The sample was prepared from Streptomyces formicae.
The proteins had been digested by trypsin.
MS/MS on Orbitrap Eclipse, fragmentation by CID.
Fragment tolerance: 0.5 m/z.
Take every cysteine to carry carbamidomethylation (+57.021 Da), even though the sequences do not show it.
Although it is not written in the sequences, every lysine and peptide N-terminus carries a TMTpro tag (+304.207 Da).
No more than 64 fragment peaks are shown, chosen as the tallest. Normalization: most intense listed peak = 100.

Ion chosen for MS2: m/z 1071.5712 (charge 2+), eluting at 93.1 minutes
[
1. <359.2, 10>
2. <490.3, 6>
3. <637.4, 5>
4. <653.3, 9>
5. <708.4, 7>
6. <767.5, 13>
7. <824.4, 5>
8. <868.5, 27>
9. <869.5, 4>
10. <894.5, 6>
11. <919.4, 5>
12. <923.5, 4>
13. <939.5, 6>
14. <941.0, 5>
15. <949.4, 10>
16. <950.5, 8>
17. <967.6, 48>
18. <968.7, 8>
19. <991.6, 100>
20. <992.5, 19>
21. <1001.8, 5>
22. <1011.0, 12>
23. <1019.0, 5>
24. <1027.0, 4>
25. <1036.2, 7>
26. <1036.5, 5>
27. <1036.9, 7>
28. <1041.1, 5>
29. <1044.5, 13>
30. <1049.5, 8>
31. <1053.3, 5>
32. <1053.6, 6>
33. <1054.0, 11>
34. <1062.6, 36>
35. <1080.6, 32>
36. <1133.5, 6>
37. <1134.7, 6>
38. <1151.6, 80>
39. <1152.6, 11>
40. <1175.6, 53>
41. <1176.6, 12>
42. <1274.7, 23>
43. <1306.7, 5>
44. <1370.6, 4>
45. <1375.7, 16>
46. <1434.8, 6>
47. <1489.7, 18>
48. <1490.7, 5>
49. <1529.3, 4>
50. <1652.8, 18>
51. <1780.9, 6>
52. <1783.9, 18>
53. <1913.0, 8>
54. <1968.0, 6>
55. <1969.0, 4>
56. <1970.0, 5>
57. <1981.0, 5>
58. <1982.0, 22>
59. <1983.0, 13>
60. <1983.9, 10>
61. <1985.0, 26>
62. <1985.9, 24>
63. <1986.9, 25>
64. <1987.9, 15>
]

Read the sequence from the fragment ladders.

The precursor ion at m/z 1071.5712 carries charge 2+, so its neutral mass is 2141.128 Da.

y fragments, read from the C-terminus, starting with one water and one proton (19.018):
y ion 359.2: +340.2 = an unread stretch
y ion 637.4: +278.2 = possibly D + Y, or F + M, or M + M(+15.99)
y ion 708.4: +71.0 = A
y ion 894.5: +186.1 = W
y ion 991.6: +97.1 = P
y ion 1175.6: +184.0 = possibly A + L/I, or P + S
y ion 1274.7: +99.1 = V
y ion 1375.7: +101.0 = T
y ion 1489.7: +114.0 = N
y ion 1652.8: +163.1 = Y
y ion 1780.9: +128.1 = Q
Taking the last y ion from MH+ leaves 361.2 = G with the terminal +304.21

b series, read from the N-terminus, starting from a proton (1.007):
b2 490.3: +489.3 = possibly A + N, or G + Q, after taking off the terminal +304.21
b3 653.3: +163.0 = Y
b4 767.5: +114.2 = N
b5 868.5: +101.0 = T
b6 967.6: +99.1 = V
b7 1080.6: +113.0 = L/I
b8 1151.6: +71.0 = A
b10 1434.8: +283.2 = possibly P + W
b ion 1783.9: +349.1 = possibly W + Y
b ion 1968.0: +184.1 = possibly A + L/I, or P + S
Beyond the last b ion, up to the whole peptide (MH+, less water): 156.1 = R

What the steps support is GQYNTVLAPWA(278.2 Da)(184.1 Da)R; they leave the rest open. Each L may be isoleucine.

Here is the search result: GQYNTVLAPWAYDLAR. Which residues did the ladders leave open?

- YD: calculated 278.090, observed 278.2
- LA: calculated 184.121, observed 184.1
Total: 2141.123 Da calculated, 2141.128 Da from the precursor.

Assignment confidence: 99%
Fragment ions: 359.2 y3; 490.3 b2; 637.4 y5; 653.3 b3; 708.4 y6; 767.5 b4; 868.5 b5; 869.5 b5 M+1; 894.5 y7; 939.5 a6; 949.4 b6-H2O; 967.6 b6; 968.7 b6 M+1; 991.6 y8; 992.5 y8 M+1; 1044.5 y9-H2O; 1080.6 b7; 1133.5 b8-H2O; 1134.7 b8-NH3; 1151.6 b8; 1152.6 b8 M+1; 1175.6 y10; 1176.6 y10 M+1; 1274.7 y11; 1375.7 y12; 1434.8 b10; 1489.7 y13; 1490.7 y13 M+1; 1652.8 y14; 1780.9 y15; 1783.9 b13; 1968.0 b15; 1969.0 b15 M+1